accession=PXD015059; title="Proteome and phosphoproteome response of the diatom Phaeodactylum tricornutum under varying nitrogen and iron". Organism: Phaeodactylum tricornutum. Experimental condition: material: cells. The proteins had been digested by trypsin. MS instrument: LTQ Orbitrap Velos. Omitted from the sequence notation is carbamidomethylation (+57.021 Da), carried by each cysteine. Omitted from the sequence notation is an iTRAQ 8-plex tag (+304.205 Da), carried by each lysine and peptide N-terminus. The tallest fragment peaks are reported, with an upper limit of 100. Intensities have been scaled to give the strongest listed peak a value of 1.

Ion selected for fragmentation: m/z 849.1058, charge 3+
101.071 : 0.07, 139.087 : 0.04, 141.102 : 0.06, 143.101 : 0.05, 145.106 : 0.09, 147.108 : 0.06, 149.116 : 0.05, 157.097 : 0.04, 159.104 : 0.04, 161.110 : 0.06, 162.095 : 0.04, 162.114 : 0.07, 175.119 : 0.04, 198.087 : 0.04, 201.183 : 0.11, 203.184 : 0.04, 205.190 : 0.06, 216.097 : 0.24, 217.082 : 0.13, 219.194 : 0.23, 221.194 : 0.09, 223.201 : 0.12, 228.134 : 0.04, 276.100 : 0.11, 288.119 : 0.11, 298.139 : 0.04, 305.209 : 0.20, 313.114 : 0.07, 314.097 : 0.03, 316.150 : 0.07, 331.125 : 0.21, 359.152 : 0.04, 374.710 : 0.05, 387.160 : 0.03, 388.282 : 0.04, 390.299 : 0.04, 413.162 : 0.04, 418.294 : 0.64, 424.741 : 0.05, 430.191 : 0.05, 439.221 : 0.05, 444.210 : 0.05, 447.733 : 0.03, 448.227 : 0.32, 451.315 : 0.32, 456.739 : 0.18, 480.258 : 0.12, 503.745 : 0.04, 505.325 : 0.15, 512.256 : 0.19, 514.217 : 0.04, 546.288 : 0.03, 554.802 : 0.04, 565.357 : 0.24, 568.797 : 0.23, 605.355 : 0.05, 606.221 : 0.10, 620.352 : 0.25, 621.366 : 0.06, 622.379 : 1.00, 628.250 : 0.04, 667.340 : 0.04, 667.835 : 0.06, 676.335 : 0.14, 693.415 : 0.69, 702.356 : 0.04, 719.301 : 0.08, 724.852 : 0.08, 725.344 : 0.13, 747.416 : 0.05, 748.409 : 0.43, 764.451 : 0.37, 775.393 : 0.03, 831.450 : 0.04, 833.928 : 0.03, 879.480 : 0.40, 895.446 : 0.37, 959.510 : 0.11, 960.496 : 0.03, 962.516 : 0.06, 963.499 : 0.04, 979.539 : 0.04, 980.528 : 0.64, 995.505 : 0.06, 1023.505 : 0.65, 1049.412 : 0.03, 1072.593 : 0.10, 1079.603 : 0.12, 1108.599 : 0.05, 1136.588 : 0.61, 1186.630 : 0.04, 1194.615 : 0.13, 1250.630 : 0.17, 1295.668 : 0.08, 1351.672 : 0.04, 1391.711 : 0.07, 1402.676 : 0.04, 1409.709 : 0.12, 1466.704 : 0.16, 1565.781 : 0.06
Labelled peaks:
m/z 451.32: y1 +K
m/z 565.36: y2 +N
m/z 622.38: y3 +G
m/z 693.42: y4 +A
m/z 764.45: y5 +A
m/z 879.48: y6 +D
m/z 980.53: y7 +T
m/z 1079.60: y8 +V
m/z 1194.62: y9 +D
m/z 1295.67: y10 +T
m/z 1409.71: y11 +N
m/z 418.29: b1 +I
m/z 505.33: b2 +S
m/z 620.35: b3 +D
m/z 748.41: b4 +Q
m/z 895.45: b5 +M(ox)
m/z 1023.51: b6 +Q
m/z 1136.59: b7 +I
m/z 1250.63: b8 +N
m/z 1351.67: b9 +T
m/z 1466.70: b10 +D
m/z 1565.78: b11 +V
m/z 605.36: y3-NH3
m/z 962.52: y7-H2O
m/z 963.50: y7-NH3
m/z 1391.71: y11-H2O
m/z 831.45: b5-CH4SO
m/z 959.51: b6-CH4SO
m/z 1072.59: b7-CH4SO
m/z 1186.63: b8-CH4SO
m/z 390.30: a1
m/z 995.51: a6
m/z 198.09: int. NT-H2O
m/z 216.10: int. NT
m/z 217.08: int. TD
m/z 228.13: int. IN
m/z 276.10: int. QM(ox)
m/z 288.12: int. TDA
m/z 298.14: int. TDV-H2O
m/z 313.11: int. SDQ-H2O
m/z 316.15: int. TDV
m/z 331.13: int. SDQ
m/z 359.15: int. TDAA
m/z 430.19: int. NTDV
m/z 444.21: int. INTD
m/z 101.07: Imm-Q
m/z 305.21: cleaved tag
Rank 1: ISDQM(ox)QINTDVTDAAGNK
Est. probability: 0.99
PTMs: oxidation on M5 | Formula: C91[13C]14H177N29[15N]2O39S | Calculated monoisotopic mass: 2544.2951 Da | Precursor error: +0.2 ppm | Explained intensity: 71% | Cleavages seen: 17 of 17 | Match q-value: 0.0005 | Protein match: ABC transporter domain-containing protein (PHATRDRAFT_27838, B7G0T6) | Protein positions: 977-994 | Neutral mass: 2544.296 Da